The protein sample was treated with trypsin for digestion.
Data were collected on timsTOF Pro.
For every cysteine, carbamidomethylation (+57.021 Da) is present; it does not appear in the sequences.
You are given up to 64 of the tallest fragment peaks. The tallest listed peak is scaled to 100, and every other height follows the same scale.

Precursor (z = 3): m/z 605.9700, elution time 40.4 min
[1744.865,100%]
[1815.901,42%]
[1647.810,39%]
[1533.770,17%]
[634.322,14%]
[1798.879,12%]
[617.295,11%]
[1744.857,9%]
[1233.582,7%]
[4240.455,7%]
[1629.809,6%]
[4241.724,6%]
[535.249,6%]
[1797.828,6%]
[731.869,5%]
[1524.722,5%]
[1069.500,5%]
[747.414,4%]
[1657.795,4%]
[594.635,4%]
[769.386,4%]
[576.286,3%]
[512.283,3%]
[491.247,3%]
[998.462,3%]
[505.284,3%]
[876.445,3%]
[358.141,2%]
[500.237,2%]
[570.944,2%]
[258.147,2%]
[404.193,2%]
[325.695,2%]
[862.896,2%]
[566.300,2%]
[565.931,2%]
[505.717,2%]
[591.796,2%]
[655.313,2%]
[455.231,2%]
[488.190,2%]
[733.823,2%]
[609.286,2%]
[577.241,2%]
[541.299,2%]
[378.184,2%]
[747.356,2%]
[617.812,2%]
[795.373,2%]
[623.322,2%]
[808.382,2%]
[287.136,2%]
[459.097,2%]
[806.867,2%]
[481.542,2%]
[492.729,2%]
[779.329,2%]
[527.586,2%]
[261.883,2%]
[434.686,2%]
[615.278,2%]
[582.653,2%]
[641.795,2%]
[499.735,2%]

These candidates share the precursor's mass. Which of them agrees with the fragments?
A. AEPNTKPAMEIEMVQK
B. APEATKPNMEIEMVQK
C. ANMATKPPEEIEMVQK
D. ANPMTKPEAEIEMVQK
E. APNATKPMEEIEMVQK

(E)
Ion matches (b and y): 8 for A, 9 for B, 9 for C, 9 for D and 14 for E.

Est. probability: 0.99
Ion assignments: 258.15 y2-NH3+, 287.14 internal-NAT, 358.14 internal-PME, 455.23 b5+, 505.28 y4+, 512.28 internal-PNATK, 535.25 b10++, 566.30 b6-NH3+, 591.80 b11++, 617.30 y10++, 634.32 y5+, 731.87 y12++, 747.41 y6+, 876.45 y7+, 1069.50 b10+, 1233.58 y10+, 1524.72 b14-NH3+, 1533.77 y13+, 1629.81 y14-H2O+, 1647.81 y14+, 1744.86 y15+, 1815.90 precursor+